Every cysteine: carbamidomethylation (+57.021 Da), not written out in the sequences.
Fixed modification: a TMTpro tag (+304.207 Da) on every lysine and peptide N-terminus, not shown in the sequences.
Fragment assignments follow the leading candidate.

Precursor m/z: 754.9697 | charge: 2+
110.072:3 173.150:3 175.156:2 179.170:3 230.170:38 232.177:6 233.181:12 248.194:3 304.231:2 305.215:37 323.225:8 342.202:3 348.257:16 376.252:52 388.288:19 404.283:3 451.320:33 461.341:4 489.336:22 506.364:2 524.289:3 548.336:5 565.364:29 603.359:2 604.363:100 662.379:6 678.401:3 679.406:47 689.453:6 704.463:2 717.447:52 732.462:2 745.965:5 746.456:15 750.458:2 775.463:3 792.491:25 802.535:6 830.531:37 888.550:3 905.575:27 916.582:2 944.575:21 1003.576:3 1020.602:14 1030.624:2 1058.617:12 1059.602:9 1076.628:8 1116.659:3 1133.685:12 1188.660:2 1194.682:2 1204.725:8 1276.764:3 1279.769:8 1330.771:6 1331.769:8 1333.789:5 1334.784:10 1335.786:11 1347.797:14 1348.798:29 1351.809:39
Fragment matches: y1 +K = 451.320, y2 +N = 565.364, y3 +N = 679.406, y4 +L = 792.491, y5 +L = 905.575, y6 +D = 1020.602, y7 +L = 1133.685, b1 +A = 376.252, b2 +L = 489.336, b3 +D = 604.363, b4 +L = 717.447, b5 +L = 830.531, b6 +N = 944.575, b7 +N = 1058.617, y2-NH3 = 548.336, y3-NH3 = 662.379, y4-NH3 = 775.463, y5-NH3 = 888.550, y6-NH3 = 1003.576, y7-NH3 = 1116.659, a1 = 348.257, a2 = 461.341, a4 = 689.453, a5 = 802.535, a6 = 916.582, a7 = 1030.624, parent-H2O++ = 745.965, parent-NH3++ = 746.456, LDL internal = 342.202, cleaved tag = 305.215
Best hit: ALDLLNNK
Estimated confidence: very strong
Elemental formula: C55[13C]14H119N13[15N]4O19 | Monoisotopic mass: 1507.9219 Da | Backbone bonds with an ion: 7 of 7 | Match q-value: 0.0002 | From protein: HEAT repeat-containing protein 1 (HEATR1, Q9H583) | Measured neutral mass: 1507.925 Da

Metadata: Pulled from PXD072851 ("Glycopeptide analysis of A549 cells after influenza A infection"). Recorded for this sample: organism: Homo sapiens; influenza A virus; strain: A549; material: cells; fraction: F14. For digestion, trypsin was used. The fragmentation method was HCD.